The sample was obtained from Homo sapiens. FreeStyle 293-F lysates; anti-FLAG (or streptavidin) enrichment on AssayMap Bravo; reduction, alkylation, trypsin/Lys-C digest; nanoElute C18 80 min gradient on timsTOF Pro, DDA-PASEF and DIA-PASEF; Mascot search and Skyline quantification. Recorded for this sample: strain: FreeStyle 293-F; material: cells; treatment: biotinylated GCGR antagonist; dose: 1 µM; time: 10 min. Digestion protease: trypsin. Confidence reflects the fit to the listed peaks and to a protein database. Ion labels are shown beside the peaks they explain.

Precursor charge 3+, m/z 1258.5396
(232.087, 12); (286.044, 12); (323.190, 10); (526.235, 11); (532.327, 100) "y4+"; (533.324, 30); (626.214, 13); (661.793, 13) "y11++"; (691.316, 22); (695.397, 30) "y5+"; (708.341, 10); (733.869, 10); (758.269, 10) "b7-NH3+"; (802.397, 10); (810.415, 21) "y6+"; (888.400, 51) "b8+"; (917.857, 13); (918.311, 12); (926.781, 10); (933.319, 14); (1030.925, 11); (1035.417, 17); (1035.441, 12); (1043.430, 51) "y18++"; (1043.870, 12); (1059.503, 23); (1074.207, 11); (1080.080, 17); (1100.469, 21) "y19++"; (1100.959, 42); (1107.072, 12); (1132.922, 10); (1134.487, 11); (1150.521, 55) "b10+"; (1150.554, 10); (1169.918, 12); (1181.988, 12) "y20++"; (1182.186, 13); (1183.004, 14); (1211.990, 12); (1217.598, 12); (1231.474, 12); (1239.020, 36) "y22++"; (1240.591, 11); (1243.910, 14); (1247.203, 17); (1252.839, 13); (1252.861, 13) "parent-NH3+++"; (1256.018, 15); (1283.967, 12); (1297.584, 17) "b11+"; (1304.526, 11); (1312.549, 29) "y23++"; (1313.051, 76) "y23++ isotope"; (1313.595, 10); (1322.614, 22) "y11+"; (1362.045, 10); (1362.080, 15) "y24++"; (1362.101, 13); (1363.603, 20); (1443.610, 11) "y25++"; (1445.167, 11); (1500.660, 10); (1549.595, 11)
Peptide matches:
1. C(cam)VADNTNLYVFGGYNPDYDESGGPDNEDYPLFR (0.90)
Mods: carbamidomethylation on C1
Elemental formula: C166H229N41O59S
Theoretical neutral mass: 3772.5900 Da
Explained intensity: 48%
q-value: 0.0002
Species: Homo sapiens